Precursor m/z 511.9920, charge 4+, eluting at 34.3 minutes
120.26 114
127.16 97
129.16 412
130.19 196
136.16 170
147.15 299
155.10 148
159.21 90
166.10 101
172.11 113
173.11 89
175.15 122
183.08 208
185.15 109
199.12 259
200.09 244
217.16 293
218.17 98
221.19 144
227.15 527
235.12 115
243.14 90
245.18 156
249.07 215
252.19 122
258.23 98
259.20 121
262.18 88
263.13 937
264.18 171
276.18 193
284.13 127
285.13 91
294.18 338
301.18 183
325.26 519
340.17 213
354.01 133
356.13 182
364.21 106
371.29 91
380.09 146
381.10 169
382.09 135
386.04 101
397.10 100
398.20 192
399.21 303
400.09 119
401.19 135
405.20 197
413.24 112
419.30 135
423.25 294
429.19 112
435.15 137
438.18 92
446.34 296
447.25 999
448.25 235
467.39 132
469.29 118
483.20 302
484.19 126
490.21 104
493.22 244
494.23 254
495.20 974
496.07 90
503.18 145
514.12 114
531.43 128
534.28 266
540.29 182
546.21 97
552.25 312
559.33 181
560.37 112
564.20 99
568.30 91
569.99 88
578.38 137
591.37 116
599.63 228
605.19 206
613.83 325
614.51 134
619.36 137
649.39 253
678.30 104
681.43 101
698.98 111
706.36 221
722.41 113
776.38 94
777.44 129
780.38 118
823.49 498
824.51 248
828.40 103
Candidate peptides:
1. FNHFDKDHGGALGPEEFK (firm)
Mods: none; Error: -2.4 ppm; Explained intensity: 27%; Cleavages seen: 11 of 17; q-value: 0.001; From protein: Alpha-actinin-4 (ACTN4, O43707); Protein positions: 774-791; Measured neutral mass: 2043.939 Da; Cleavage: one end was not made by the enzyme
Assigned peaks:
147.15: y1
294.18: y2
423.25: y3
552.25: y4
649.39: y5
325.26: y5 2+
706.36: y6
262.18: b2
399.21: b3
546.21: b4
578.38: b10 2+
613.83: b11 2+
447.25: b12 3+
698.98: b13 2+
129.16: y1-H2O
276.18: y2-H2O
405.20: y3-H2O
534.28: y4-H2O

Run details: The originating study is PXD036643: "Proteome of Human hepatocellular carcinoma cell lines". Sample species: Homo sapiens. Conditions of this sample: run type: fraction series; strain: HCCLM3; material: cultured cells; health: hepatocellular carcinoma; medium: DMEM with 10% fetal bovine serum; extract: whole-cell lysate tryptic peptides, high-pH reversed-phase fractionated; fraction: 3. enzyme=trypsin. Spectra were acquired by HCD fragmentation; the instrument was Q Exactive HF. MS2 resolution: low (0.5 m/z tolerance).